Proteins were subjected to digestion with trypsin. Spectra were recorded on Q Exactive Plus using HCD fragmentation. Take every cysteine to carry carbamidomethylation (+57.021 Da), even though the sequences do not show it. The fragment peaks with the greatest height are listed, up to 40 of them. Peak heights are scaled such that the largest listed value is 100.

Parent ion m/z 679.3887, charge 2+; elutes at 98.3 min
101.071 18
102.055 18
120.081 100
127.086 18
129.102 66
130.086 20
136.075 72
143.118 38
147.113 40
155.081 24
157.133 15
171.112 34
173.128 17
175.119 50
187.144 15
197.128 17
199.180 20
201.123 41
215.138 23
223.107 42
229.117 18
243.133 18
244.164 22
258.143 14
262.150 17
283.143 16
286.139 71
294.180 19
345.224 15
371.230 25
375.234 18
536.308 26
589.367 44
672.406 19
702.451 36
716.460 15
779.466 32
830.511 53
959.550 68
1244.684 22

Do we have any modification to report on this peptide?
None to report.

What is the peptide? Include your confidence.
IGDIEQLTIISR (confidence 0.99)

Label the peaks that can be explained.
y1 175.119, y2 262.150, y3 375.234, y5 589.367, y6 702.451, y7 830.511, y8 959.550, y11 1244.684, b2 171.112, b3 286.139, a2 143.118, a3 258.143, immonium Q 101.071, immonium E 102.055

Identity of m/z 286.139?
m/z 286.139: b3, the first 3 residues (IGD), charge 1+.

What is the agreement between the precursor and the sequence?
+1.2 ppm, based on a calculated m/z of 679.3879.